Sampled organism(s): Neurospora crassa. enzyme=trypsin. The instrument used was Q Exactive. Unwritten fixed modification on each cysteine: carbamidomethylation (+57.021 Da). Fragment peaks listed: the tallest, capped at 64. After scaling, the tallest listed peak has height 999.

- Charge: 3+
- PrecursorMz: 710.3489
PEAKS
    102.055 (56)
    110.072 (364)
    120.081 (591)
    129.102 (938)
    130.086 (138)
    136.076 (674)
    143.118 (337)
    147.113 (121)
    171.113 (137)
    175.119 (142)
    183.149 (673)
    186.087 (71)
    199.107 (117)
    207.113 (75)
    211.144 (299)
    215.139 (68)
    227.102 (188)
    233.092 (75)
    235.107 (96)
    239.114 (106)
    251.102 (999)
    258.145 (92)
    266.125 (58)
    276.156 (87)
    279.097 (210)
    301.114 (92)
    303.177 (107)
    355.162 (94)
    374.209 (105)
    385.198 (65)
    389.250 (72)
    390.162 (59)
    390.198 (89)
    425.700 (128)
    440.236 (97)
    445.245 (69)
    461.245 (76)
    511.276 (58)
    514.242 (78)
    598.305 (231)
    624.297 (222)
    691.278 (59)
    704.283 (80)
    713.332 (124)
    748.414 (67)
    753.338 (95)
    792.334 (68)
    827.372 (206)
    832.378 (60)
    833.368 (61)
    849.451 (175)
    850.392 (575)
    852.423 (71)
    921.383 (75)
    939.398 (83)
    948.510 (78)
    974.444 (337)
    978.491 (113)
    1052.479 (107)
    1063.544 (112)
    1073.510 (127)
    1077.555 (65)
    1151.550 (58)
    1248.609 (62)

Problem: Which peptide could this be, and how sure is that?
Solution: DYFGAHTFLVKPEYANEK (almost certain, 99%)

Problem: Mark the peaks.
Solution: y1 (147.113); y2 (276.156); y3 (390.198); y5 (624.297); y6 (753.338); y7 (850.392); y7 2+ (425.700); y8 (978.491); y9 (1077.555); b2 (279.097); b6 (691.278); b7 (792.334); b8 (939.398); b9 (1052.479); b10 (1151.550); y1-H2O (129.102); y1-NH3 (130.086); y2-H2O (258.145); y7-H2O (832.378); y7-NH3 (833.368); b8-H2O (921.383); a2 (251.102); int AN (186.087); int PE-CO (199.107); int YA-CO (207.113); int PE (227.102); int YA (235.107); int HT (239.114); int GAH (266.125); int PEY (390.162); int PEYANE (704.283); imm E (102.055); imm H (110.072); imm F (120.081); imm Y (136.076)

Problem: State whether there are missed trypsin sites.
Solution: Zero missed sites.